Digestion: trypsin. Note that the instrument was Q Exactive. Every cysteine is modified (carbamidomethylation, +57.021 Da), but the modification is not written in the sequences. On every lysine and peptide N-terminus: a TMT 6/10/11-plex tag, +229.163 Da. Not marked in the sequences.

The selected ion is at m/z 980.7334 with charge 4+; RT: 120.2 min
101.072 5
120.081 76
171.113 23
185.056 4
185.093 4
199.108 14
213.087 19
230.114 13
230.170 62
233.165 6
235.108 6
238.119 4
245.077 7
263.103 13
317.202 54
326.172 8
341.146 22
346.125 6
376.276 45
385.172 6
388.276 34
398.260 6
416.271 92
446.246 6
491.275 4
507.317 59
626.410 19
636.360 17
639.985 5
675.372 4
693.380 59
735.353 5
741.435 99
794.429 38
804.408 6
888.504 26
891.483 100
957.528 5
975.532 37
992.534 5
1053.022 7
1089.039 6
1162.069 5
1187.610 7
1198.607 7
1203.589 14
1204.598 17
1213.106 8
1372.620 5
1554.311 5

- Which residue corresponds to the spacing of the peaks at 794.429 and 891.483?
  Gap: 97.054 | Match: proline (P) | Residue mass: 97.053

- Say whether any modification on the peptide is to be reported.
  No, none to report.

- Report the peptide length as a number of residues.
  Number of residues: 30.

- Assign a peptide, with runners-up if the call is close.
  SVPLDFSPDQIEEFRDAFTLFDETPTGEMK (confidence 0.99)

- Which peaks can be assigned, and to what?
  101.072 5 immonium Q
120.081 76 immonium F
171.113 23 int(TP-CO)
185.056 4 ?
185.093 4 int(SP)
199.108 14 int(TP)
213.087 19 int(PD)
230.114 13 ?
230.170 62 whole tag
233.165 6 ?
235.108 6 int(FS)
238.119 4 ?
245.077 7 int(DE)
263.103 13 int(DF)
317.202 54 b1
326.172 8 int(PLD)
341.146 22 int(PDQ)
346.125 6 int(DET)
376.276 45 y1
385.172 6 int(PTGE)
388.276 34 a2
398.260 6 b2-H2O
416.271 92 b2
446.246 6 y6^2+
491.275 4 ?
507.317 59 y2
626.410 19 b4
636.360 17 y3
639.985 5 ?
675.372 4 y4-H2O
693.380 59 y4
735.353 5 ?
741.435 99 b5
794.429 38 y5
804.408 6 ?
888.504 26 b6
891.483 100 y6
957.528 5 b7-H2O
975.532 37 b7
992.534 5 y7
1053.022 7 b16^2+
1089.039 6 ?
1162.069 5 b18^2+
1187.610 7 b9
1198.607 7 ?
1203.589 14 b19-H2O^2+
1204.598 17 ?
1213.106 8 ?
1372.620 5 ?
1554.311 5 ?

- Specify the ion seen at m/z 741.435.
  The ion b5 accounts for m/z 741.435: the first 5 residues (SVPLD), charge 1+.

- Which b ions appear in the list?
  b1, b2, b4, b5, b6, b7, b9, b16 and b18.

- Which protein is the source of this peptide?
  Cardiac myosin light chain-1 (cmlc1, A0A8N7UZM3), residues 42 to 71.

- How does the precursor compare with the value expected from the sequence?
  Theoretical m/z 980.7393; mass error -6.0 ppm.